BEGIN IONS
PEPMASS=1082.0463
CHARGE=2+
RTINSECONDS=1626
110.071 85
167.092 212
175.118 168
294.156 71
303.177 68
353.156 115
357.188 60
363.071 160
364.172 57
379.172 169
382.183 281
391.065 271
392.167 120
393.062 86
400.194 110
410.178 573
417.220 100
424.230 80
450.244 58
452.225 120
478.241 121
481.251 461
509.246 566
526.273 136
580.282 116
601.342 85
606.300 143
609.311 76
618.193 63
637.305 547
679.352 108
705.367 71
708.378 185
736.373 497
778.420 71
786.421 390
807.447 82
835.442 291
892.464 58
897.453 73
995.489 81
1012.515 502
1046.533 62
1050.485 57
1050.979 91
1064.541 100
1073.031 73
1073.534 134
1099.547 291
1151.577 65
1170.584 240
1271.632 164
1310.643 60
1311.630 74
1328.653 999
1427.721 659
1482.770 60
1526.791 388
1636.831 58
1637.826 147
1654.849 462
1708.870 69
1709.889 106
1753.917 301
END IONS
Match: (cam)-AGSHVQVVGTASPEGGAALNQR (prob. 40%); AGSH(cam)VQVVGTASPEGGAALNQR (prob. 35%); none of these (prob. 25%)
Positional isomers that this scan does not fully resolve.
Annotation under the best match: 175.118 -> y1, 303.177 -> y2, 417.220 -> y3, 601.342 -> y5, 786.421 -> y8, 1012.515 -> y10, 1099.547 -> y11, 1170.584 -> y12, 1271.632 -> y13, 1328.653 -> y14, 1427.721 -> y15, 1526.791 -> y16, 1654.849 -> y17, 1753.917 -> y18, 410.178 -> b4, 509.246 -> b5, 637.305 -> b6, 736.373 -> b7, 835.442 -> b8, 892.464 -> b9, 1064.541 -> b11, 1151.577 -> b12, 400.194 -> y3-NH3, 897.453 -> y9-H2O, 995.489 -> y10-NH3, 1310.643 -> y14-H2O, 1311.630 -> y14-NH3, 1636.831 -> y17-H2O, 1637.826 -> y17-NH3, 392.167 -> b4-H2O, 1046.533 -> b11-H2O, 382.183 -> a4, 481.251 -> a5, 609.311 -> a6, 708.378 -> a7, 807.447 -> a8, 1073.534 -> prec-NH3 2+, 452.225 -> SHVQ internal, 110.071 -> imm(H)

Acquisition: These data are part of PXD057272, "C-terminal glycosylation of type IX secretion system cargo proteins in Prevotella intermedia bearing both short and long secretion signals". The sample is from Prevotella intermedia ATCC 25611 = DSM 20706. Sample conditions: strain: ATCC 25611; medium: brain-heart infusion and tryptic soy broth with hemin, vitamin K and cysteine; time: 24 h growth. The peptides come from proteins digested with trypsin. Spectra from Orbitrap Fusion Lumos.